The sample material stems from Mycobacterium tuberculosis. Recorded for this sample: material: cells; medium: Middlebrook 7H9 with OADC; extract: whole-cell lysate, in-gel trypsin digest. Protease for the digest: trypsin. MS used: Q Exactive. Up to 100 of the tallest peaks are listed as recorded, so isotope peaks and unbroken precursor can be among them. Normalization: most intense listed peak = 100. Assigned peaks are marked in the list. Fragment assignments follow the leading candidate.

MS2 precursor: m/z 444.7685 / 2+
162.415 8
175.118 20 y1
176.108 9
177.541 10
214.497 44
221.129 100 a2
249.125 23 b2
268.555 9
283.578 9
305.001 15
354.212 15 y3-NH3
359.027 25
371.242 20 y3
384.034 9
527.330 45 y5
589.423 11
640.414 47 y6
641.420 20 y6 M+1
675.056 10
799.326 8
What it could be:
1. TFLGVPVR (confident, 99%)
Modified residues: none; Calculated monoisotopic mass: 887.5229 Da; Precursor error: -0.5 ppm; Explained intensity: 63%; Bonds covered: 4 of 7; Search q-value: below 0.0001; Neutral mass: 887.522 Da; Order not fixed by the main ion series: T1-F2, G4-V5, P6-V7